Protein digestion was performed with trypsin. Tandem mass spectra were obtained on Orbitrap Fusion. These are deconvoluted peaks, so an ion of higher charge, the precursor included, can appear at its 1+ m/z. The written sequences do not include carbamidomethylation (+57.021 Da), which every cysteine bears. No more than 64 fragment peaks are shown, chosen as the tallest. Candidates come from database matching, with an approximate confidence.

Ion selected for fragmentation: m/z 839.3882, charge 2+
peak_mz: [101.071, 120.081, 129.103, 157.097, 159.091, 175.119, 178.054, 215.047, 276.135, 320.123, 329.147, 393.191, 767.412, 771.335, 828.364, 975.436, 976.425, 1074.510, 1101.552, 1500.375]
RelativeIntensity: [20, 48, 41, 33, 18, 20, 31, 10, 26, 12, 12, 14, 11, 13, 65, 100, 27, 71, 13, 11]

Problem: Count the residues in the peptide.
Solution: 15 residues in total.

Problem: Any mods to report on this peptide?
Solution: No, there is none to report.

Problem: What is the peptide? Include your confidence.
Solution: GVGDFQVFGSQYSMR (confidence 0.99)

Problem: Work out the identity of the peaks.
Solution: {"y8": 975.436, "y9": 1074.510, "y7": 828.364, "immonium F": 120.081, "a2": 129.103, "b2": 157.097, "internal FQ": 276.135, "y1": 175.119, "immonium Q": 101.071, "y3": 393.191, "y6": 771.335, "internal GDF": 320.123, "b4": 329.147}

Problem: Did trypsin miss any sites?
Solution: Count: 0.

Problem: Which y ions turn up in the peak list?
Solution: y1, y3, y6, y7, y8 and y9.

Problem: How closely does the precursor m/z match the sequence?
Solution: +0.1 ppm, based on a calculated m/z of 839.3881.